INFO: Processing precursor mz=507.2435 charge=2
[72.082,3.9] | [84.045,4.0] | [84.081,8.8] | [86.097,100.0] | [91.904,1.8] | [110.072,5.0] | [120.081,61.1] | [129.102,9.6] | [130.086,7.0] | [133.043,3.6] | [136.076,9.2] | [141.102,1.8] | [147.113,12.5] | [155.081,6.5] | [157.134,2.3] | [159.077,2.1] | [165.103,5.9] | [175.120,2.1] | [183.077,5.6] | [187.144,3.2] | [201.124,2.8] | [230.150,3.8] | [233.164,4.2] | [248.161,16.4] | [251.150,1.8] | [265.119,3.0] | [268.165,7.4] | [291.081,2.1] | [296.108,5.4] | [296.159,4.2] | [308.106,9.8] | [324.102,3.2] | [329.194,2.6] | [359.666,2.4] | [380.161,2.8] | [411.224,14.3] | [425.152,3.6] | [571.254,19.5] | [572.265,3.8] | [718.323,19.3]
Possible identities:
1. (pyro)-QAIFC(cam)YTK | 0.99
PTMs: cyclisation to pyroglutamate on the N-terminus and carbamidomethylation on C5
Elemental formula: C47H68N10O13S
Calculated monoisotopic mass: 1012.4688 Da
Backbone bonds with an ion: 6 of 7
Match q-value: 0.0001
Neutral mass: 1012.472 Da
Order not fixed by the main ion series: Q1-A2
Annotated peaks: 84.045 (a1), 84.081 (immonium K-NH3), 86.097 (immonium L/I), 120.081 (immonium F), 129.102 (y1-H2O), 130.086 (y1-NH3), 133.043 (immonium C(cam)), 136.076 (immonium Y), 147.113 (y1), 155.081 (a2), 183.077 (b2), 230.150 (y2-H2O), 248.161 (y2), 265.119 (internal-YT), 268.165 (a3), 296.108 (internal-C(cam)Y-CO), 296.159 (b3), 308.106 (internal-FC(cam)), 324.102 (internal-C(cam)Y), 359.666 (y5^2+), 411.224 (y3), 425.152 (internal-C(cam)YT), 571.254 (y4), 718.323 (y5)

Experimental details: The sample was obtained from Homo sapiens. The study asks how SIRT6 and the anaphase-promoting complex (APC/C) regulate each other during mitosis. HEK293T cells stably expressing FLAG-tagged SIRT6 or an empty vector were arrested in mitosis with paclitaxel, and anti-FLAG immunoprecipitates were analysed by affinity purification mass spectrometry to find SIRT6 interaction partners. Sample conditions: strain: HEK293T; material: cells; treatment: paclitaxel (mitotic arrest); time: mitosis; medium: DMEM with 10% fetal bovine serum; extract: anti-FLAG immunoprecipitation, in-gel digest. The protease used was trypsin. Data were collected with HCD fragmentation on Q Exactive HF.